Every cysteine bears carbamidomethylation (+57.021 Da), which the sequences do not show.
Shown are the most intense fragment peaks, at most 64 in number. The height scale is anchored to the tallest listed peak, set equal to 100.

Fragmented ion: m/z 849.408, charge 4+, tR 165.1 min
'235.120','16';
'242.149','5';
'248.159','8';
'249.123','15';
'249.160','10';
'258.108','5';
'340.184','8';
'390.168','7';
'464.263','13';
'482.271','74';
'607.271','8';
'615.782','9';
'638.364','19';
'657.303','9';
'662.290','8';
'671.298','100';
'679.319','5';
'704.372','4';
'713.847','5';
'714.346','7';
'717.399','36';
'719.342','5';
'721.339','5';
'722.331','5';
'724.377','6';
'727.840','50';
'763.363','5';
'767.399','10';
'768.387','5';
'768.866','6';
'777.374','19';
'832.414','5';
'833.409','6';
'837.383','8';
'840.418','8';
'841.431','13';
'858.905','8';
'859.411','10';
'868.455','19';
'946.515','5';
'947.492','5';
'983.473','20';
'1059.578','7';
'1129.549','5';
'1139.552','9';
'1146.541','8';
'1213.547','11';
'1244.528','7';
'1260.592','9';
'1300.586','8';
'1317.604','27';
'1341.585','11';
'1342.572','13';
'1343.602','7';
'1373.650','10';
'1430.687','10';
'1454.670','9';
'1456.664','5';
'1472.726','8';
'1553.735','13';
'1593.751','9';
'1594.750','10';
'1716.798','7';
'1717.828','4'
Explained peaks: {"248.159": "y2 +TK", "482.271": "y4 +PH", "638.364": "y6 +GV", "767.399": "y7 +E", "868.455": "y8 +T", "983.473": "y9 +D", "1146.541": "y10 +Y", "1260.592": "y11 +N", "1317.604": "y12 +G", "1430.687": "y13 +I", "1593.751": "y14 +Y", "249.123": "b2 +TF", "464.263": "y4-H2O", "1300.586": "y12-NH3", "722.331": "b12-H2O++", "340.184": "int(PLE)", "1594.750": "y14 M+1"}
Top candidate: TFPLEEQSRDEEQIVYIGNYDTEGVPHTK
ID confidence: 90%
Theoretical neutral mass: 3393.6001 Da; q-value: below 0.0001; Protein's organism: Danio rerio; Residues whose order the peaks leave open: T1-F2, P3-V15, G24-V25, P26-H27, T28-K29

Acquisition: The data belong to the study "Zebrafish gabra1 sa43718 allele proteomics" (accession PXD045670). Organism: Danio rerio. Proteomics of whole brain homogenates from zebrafish larvae carrying the gabra1 sa43718 nonsense allele compared with wildtype siblings. Pools of nine brains per genotype with two biological replicates were analysed to find proteins with abnormal expression after loss of gabra1 function. Experimental condition: material: whole brain homogenate. The proteins had been digested by trypsin. Instrument: Q Exactive.